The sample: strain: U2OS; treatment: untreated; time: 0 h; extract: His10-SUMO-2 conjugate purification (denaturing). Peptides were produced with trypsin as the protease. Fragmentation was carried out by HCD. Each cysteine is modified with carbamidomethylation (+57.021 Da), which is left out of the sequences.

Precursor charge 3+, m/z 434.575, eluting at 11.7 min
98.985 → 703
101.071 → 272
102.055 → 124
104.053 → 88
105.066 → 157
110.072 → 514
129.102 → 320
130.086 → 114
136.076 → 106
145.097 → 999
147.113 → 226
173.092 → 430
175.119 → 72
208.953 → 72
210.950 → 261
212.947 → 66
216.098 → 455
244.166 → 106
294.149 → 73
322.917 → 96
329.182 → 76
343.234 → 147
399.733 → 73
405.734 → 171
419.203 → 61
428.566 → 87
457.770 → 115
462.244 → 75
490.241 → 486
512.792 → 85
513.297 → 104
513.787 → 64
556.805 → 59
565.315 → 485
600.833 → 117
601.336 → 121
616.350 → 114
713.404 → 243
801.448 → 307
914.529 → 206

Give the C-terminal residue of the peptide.
Lysine, symbol K.

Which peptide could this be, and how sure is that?
TASQLSENKPVK
Est. probability: 0.99
Could also be: none

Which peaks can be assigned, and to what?
* 145.097 = a2
* 565.315 = y10^2+
* 173.092 = b2
* 129.102 = y1-18
* 801.448 = y7
* 101.071 = Imm-Q
* 147.113 = y1
* 914.529 = y8
* 343.234 = y3
* 102.055 = Imm-E
* 601.336 = y11^2+ iso1
* 600.833 = y11^2+
* 457.770 = y8^2+
* 130.086 = y1-17
* 513.297 = y9-18^2+ iso1
* 428.566 = precursor-18^3+
* 512.792 = y9-18^2+
* 329.182 = SQL internal
* 556.805 = y10-17^2+

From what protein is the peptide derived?
NK-tumor recognition protein (NKTR, P30414), residues 570 to 581.